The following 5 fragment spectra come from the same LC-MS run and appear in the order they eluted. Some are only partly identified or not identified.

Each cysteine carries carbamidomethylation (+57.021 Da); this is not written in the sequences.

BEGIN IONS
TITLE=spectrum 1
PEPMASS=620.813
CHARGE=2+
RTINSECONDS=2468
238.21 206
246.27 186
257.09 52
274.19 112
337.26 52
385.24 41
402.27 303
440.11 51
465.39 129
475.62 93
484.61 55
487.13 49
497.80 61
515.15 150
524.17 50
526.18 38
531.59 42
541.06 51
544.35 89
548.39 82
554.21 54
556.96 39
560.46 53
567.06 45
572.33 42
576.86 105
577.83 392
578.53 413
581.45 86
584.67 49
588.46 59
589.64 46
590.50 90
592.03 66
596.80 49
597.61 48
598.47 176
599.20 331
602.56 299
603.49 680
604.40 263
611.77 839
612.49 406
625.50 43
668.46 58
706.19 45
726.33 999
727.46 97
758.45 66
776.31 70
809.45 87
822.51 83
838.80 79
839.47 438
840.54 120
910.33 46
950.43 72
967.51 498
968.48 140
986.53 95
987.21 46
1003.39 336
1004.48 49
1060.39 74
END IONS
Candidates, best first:
1. CLQITCQVGR(+6), 0.99
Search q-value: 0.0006; Order taken from the database: none
Peak assignments: y2 at 238.21; a2 at 246.27; b2 at 274.19; y3 at 337.26; b3-NH3 at 385.24; b3 at 402.27; y4 at 465.39; b4 at 515.15; y9++ at 541.06; b5-H2O at 598.47; p-H2O++ at 611.77; y5 at 625.50; y6 at 726.33; y6 iso1 at 727.46; b6-H2O at 758.45; b6 at 776.31; y7-NH3 at 822.51; y7 at 839.47; y7 iso1 at 840.54; y8-NH3 at 950.43; y8 at 967.51; y8 iso1 at 968.48; b8-NH3 at 986.53; b8 at 1003.39; b8 iso1 at 1004.48; b9 at 1060.39

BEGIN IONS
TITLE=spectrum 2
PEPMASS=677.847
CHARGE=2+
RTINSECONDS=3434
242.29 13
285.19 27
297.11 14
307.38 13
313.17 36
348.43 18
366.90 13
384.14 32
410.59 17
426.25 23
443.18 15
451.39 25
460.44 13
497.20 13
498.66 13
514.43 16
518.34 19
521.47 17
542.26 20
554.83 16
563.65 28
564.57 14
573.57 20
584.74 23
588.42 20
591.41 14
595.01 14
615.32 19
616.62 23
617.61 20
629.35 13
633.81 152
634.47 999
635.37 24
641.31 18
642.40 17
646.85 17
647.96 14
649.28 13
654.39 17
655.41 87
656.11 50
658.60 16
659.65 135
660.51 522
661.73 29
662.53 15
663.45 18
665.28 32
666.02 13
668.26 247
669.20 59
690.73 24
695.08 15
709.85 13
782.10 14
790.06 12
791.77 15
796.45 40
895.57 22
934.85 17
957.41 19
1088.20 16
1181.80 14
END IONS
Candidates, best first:
1. CGNQVMTLALNK(+6), 0.70
Peak assignments: y4 at 451.39; b5-NH3 at 542.26; y6 at 665.28; y7 at 796.45; y8 at 895.57

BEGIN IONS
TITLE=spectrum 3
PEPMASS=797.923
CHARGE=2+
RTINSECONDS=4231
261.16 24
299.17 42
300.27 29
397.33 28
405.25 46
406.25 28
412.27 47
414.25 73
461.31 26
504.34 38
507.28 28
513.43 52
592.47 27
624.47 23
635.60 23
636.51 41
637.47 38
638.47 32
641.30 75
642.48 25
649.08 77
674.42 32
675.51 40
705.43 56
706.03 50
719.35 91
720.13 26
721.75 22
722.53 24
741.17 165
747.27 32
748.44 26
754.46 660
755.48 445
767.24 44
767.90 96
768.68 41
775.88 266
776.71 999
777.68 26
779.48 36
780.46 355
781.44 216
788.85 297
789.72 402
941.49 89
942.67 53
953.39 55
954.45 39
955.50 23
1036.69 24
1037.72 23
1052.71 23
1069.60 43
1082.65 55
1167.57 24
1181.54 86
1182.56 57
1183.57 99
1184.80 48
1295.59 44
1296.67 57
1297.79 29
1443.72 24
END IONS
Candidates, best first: unidentified

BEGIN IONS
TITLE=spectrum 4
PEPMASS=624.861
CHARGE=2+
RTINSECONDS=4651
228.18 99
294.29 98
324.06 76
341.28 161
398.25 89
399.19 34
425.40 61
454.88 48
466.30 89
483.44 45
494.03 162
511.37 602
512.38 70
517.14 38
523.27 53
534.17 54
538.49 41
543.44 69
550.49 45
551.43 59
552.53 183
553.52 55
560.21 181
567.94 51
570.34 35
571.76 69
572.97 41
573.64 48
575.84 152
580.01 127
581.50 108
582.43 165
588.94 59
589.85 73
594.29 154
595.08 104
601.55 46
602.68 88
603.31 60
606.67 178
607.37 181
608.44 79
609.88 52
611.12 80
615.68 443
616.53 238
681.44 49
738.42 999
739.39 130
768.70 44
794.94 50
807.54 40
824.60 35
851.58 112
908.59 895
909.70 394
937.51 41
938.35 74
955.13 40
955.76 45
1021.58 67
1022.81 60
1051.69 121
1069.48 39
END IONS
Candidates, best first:
1. NLLGLGQQMLR(+6), 0.99
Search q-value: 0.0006; Order taken from the database: L10-R11
Peak assignments: b2 at 228.18; y2 at 294.29; b3 at 341.28; b4 at 398.25; y3 at 425.40; y8++ at 454.88; b5 at 511.37; b5 iso1 at 512.38; b6-H2O at 550.49; b6-NH3 at 551.43; y10++ at 567.94; p-H2O++ at 615.68; y5 at 681.44; y6 at 738.42; y6 iso1 at 739.39; b8-NH3 at 807.54; b8 at 824.60; y7 at 851.58; y8 at 908.59; y8 iso1 at 909.70; b9-H2O at 937.51; y9 at 1021.58; b10-NH3 at 1051.69

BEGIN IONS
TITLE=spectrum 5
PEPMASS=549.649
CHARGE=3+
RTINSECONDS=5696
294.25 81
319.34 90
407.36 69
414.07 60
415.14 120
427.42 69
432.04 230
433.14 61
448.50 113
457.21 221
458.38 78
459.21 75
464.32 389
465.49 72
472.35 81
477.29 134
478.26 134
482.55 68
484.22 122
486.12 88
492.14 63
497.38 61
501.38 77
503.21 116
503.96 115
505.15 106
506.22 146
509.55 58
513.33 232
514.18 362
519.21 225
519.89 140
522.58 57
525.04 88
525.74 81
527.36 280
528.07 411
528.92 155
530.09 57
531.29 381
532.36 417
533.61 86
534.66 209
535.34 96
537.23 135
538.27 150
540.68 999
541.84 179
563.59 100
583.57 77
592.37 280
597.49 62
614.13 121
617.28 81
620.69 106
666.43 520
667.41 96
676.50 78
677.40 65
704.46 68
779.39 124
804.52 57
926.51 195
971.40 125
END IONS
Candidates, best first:
1. NAGTCLSPAVIVGLLR(+6), 0.90
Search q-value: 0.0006; Order taken from the database: N1-L6, P8-V10, I11-V12, L15-R16
Peak assignments: y2 at 294.25; y3 at 407.36; y4 at 464.32; y4 iso1 at 465.49; y9++ at 472.35; b10-H2O++ at 477.29; b5-H2O or b10++ at 486.12; y5 or y11-H2O++ at 563.59; b12++ at 592.37; b6 at 617.28; b13++ at 620.69; y6 at 676.50; b7 at 704.46; b10 at 971.40

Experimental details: The sample comes from Mus musculus. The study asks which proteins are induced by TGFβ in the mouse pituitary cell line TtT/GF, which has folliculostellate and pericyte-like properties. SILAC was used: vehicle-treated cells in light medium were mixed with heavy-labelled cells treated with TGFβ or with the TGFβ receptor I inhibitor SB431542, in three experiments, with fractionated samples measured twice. Enzyme: trypsin. Measurements were performed with LTQ Orbitrap as the instrument. Low-resolution MS/MS; allow 0.5 m/z on fragment masses.